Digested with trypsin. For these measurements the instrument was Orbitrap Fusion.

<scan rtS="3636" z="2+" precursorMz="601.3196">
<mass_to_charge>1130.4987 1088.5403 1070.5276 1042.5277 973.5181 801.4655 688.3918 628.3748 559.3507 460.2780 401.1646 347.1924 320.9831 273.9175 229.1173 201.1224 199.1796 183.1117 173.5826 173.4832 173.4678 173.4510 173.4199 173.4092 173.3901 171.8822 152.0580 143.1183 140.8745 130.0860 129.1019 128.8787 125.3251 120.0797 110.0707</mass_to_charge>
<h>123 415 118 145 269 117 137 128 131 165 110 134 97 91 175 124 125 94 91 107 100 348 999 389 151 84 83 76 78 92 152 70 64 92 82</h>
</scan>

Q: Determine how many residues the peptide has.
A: Its length is 11 residues.

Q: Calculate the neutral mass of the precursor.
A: 1200.625 Da, where the mass equals 2 times (m/z − 1.00728).

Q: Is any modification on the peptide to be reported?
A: Yes, the peptide is modified: formylation on S2.

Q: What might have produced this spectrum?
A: IS[Formyl]GDLEVLAEK
Certainty: 0.85
Next best: none found

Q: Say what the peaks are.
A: {"129.1019": "y1-H2O", "130.0860": "y1-NH3", "201.1224": "a2", "229.1173": "b2", "347.1924": "y3", "401.1646": "b4", "460.2780": "y4", "559.3507": "y5", "688.3918": "y6", "801.4655": "y7", "973.5181": "y9", "1070.5276": "y10-H2O", "1088.5403": "y10"}